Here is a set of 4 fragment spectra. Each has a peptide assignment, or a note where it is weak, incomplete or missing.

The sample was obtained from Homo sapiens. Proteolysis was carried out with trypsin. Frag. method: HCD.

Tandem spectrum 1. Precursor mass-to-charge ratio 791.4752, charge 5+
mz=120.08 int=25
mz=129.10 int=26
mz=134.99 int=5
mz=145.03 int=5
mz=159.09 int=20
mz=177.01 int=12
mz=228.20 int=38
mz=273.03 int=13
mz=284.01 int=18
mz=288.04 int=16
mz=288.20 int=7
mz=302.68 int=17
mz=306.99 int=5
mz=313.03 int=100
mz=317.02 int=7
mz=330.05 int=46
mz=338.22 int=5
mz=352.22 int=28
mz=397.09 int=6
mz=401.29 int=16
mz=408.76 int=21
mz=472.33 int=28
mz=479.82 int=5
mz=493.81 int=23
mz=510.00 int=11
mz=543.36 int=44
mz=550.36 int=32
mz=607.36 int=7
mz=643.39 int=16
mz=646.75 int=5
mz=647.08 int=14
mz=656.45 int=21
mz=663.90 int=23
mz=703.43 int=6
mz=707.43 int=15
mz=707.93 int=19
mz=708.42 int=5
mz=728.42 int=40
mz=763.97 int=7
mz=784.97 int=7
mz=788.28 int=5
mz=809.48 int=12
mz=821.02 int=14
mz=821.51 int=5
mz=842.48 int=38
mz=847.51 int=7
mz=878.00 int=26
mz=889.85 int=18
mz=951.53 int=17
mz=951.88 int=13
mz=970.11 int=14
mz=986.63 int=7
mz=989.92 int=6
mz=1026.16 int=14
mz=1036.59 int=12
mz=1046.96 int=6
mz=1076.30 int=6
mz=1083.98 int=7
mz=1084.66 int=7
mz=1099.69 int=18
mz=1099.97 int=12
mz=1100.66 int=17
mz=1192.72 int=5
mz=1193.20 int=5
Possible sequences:
1. AGKPHLVLGLLWQIIKIGLFADIELSRNEALAALLR at M+1, probability 90%
Annotation: 120.08 -> imm(F) | 159.09 -> imm(W) | 288.20 -> y2 | 302.68 -> b6++ | 352.22 -> b7++ | 401.29 -> y3 | 408.76 -> b8++ | 472.33 -> y4 | 493.81 -> b10++ | 543.36 -> y5 | 550.36 -> b11++ | 607.36 -> y11++ | 643.39 -> b12++ | 646.75 -> b18+++ | 647.08 -> b18+++ isotope | 656.45 -> y6 | 663.90 -> y12++ | 703.43 -> b7 | 707.43 -> b13++ | 707.93 -> b13++ isotope | 728.42 -> y13++ | 763.97 -> b14++ | 784.97 -> y14++ | 809.48 -> y22+++ | 842.48 -> y15++ | 878.00 -> y16++ | 889.85 -> y24+++ | 951.53 -> y17++ | 951.88 -> y25+++ | 986.63 -> b10 | 1026.16 -> b19++ | 1036.59 -> y19++ | 1083.98 -> y29+++ | 1192.72 -> b22++

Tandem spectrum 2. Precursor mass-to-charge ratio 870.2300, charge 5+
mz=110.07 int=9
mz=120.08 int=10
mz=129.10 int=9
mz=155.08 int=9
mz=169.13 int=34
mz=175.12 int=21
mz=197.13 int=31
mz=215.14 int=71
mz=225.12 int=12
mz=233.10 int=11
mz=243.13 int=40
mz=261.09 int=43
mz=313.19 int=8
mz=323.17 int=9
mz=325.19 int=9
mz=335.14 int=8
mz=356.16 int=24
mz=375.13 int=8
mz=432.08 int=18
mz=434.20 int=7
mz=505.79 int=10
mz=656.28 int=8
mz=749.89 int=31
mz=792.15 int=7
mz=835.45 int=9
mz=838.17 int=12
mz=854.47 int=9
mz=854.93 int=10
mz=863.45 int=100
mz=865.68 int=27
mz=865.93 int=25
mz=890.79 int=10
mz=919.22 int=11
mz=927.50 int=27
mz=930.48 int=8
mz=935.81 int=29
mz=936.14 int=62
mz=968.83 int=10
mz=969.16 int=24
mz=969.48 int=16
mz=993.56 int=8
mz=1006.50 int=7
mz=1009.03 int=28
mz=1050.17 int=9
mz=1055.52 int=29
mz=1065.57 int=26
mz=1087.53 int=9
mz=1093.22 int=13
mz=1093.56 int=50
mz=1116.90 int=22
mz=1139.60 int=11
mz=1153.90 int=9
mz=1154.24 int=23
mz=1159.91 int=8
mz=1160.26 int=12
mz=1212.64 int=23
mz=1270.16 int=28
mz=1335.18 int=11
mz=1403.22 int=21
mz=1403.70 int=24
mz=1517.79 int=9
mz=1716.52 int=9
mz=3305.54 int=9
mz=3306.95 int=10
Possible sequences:
1. ELMEN[Deamidated]GPVQALMEVHEDFFLYKGGIYSHTPVSLGRPER, probability 40%
2. ELMENGPVQ[Deamidated]ALMEVHEDFFLYKGGIYSHTPVSLGRPER, probability 30%
3. ELMENGPVQALMEVHEDFFLYKGGIYSHTPVSLGRPER at M+1, probability 15%
Annotation for the first candidate: 110.07 -> imm(H) | 120.08 -> imm(F) | 155.08 -> int. GP | 169.13 -> int. PV-CO | 175.12 -> y1 | 197.13 -> int. PV | 215.14 -> a2 | 225.12 -> b2-H2O | 233.10 -> int. ME-CO | 243.13 -> b2 | 261.09 -> int. ME | 325.19 -> int. PVQ | 356.16 -> b3-H2O | 505.79 -> y9++ | 749.89 -> y13++ | 854.47 -> y16-H2O++ | 854.93 -> y16-NH3++ | 863.45 -> y16++ | 927.50 -> y17++ | 935.81 -> y24+++ | 936.14 -> y24+++ isotope | 968.83 -> y25+++ | 969.16 -> y25+++ isotope | 993.56 -> y9-NH3 | 1009.03 -> y18++ | 1055.52 -> y27+++ | 1065.57 -> y19++ | 1087.53 -> p++++ | 1093.22 -> y28+++ | 1116.90 -> y29+++ | 1212.64 -> y21++ | 1270.16 -> y22++ | 1403.22 -> y24++

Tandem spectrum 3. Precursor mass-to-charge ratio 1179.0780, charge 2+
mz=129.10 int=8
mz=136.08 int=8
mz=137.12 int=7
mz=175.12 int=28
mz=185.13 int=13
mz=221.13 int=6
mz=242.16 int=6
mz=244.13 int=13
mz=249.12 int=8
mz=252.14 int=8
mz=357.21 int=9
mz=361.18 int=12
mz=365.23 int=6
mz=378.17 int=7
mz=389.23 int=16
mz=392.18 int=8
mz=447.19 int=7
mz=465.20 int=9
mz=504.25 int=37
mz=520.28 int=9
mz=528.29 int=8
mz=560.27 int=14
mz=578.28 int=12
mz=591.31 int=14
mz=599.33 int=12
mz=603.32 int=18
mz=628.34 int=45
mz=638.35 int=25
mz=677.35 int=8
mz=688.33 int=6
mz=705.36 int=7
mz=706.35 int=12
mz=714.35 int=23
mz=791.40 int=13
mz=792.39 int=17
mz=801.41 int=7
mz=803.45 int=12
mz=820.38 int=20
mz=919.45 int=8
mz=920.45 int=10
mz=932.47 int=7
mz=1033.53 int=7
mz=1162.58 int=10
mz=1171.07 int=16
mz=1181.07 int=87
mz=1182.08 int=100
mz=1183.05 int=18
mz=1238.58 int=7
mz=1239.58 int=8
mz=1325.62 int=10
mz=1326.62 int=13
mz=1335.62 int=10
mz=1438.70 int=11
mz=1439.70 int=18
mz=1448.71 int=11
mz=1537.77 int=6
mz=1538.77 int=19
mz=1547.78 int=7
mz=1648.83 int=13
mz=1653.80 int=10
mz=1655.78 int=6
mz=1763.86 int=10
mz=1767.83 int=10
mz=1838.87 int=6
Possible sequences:
1. KDLYANN[Deamidated]VLSGGTTMYPGIADR, probability 85%
2. KDLYAN[Deamidated]NVLSGGTTMYPGIADR, probability 15%
Positional isomers that this scan does not fully resolve.
Annotation for the first candidate: 136.08 -> imm(Y) | 175.12 -> y1 | 244.13 -> b2 | 357.21 -> b3 | 361.18 -> y3 | 392.18 -> int. DLY | 520.28 -> b4 | 591.31 -> b5 | 628.34 -> y6 | 688.33 -> b6-NH3 | 705.36 -> b6 | 791.40 -> y7 | 792.39 -> a7 | 820.38 -> b7 | 919.45 -> b8 | 1238.58 -> y12 | 1239.58 -> y12 isotope | 1325.62 -> y13 | 1326.62 -> y13 isotope | 1438.70 -> y14 | 1439.70 -> y14 isotope | 1537.77 -> y15

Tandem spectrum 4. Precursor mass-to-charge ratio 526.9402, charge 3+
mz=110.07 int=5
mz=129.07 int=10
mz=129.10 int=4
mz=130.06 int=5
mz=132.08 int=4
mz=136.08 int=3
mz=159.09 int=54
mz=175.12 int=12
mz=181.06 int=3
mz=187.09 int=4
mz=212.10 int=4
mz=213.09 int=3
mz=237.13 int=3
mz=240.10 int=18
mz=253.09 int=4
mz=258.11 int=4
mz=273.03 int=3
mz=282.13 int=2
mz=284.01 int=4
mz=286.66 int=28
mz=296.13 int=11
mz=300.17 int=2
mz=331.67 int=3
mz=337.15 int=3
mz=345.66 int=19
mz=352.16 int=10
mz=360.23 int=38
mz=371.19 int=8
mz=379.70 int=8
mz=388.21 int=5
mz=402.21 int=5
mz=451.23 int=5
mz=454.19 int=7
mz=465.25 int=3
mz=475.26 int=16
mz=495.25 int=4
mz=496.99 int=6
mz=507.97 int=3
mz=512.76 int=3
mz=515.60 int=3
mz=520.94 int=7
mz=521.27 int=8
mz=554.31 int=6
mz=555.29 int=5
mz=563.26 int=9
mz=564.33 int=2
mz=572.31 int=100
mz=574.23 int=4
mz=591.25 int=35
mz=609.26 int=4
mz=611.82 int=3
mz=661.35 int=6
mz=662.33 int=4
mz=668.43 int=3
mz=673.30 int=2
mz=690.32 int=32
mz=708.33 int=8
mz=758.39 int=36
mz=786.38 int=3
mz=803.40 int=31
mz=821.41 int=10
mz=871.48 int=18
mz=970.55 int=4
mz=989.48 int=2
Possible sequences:
1. [Acetyl]-SQVDHVIWPDGKR, probability 99%
Annotation: 110.07 -> imm(H) | 159.09 -> imm(W) | 175.12 -> y1 | 213.09 -> int. PD | 237.13 -> int. HV | 240.10 -> b2-H2O | 253.09 -> int. DH | 258.11 -> b2 | 286.66 -> y5++ | 296.13 -> b5-H2O++ | 300.17 -> int. IW | 345.66 -> b6-H2O++ | 352.16 -> int. VDH | 360.23 -> y3 | 371.19 -> y6-NH3++ | 379.70 -> y6++ | 402.21 -> b7-H2O++ | 451.23 -> int. VDHV | 454.19 -> b4-H2O | 465.25 -> int. DHVI | 475.26 -> y4 | 495.25 -> b8-H2O++ | 520.94 -> p-H2O+++ | 521.27 -> p-H2O+++ isotope | 554.31 -> y9++ | 572.31 -> y5 | 591.25 -> b5-H2O | 609.26 -> b5 | 611.82 -> y10++ | 661.35 -> y11++ | 690.32 -> b6-H2O | 708.33 -> b6 | 758.39 -> y6 | 803.40 -> b7-H2O | 821.41 -> b7 | 871.48 -> y7 | 970.55 -> y8 | 989.48 -> b8-H2O